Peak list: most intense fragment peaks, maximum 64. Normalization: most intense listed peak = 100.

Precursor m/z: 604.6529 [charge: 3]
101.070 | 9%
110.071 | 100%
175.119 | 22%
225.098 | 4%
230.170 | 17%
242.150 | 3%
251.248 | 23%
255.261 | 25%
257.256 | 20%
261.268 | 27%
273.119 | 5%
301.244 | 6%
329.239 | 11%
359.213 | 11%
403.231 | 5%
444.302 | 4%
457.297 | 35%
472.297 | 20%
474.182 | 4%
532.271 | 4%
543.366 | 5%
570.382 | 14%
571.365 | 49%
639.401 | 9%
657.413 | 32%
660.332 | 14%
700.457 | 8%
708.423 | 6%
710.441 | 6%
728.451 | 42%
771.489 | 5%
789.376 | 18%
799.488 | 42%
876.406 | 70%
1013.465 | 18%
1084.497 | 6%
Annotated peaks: 175.119 is y1; 403.231 is y3; 532.271 is y4; 660.332 is y5; 789.376 is y6; 876.406 is y7; 1013.465 is y8; 1084.497 is y9; 329.239 is b1; 457.297 is b2; 570.382 is b3; 657.413 is b4; 728.451 is b5; 799.488 is b6; 273.119 is y2-NH3; 639.401 is b4-H2O; 710.441 is b5-H2O; 301.244 is a1; 700.457 is a5; 771.489 is a6; 225.098 is internal HS; 242.150 is internal QI; 474.182 is internal SEQE; 101.070 is immonium Q; 110.071 is immonium H; 230.170 is cleaved tag
Match: (+229.16)-VQISAAHSEQEIDR (99%)
Calculated mass: 1810.9376 Da | Mass error: -0.4 ppm | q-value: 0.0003 | Taxon: Mytilus galloprovincialis | Neutral mass: 1810.937 Da

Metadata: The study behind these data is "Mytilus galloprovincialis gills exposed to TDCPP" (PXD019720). The sample analysed here came from Mytilus galloprovincialis. Experimental condition: run type: fraction series; material: gills; mixed conditions: control, solvent control (acetone) and TDCPP 10 µg/L at 7 and 28 days; extract: high pH reversed-phase peptide fraction; fraction: fraction 5. Proteins were cut into peptides with trypsin. For these measurements the instrument was LTQ Orbitrap Elite.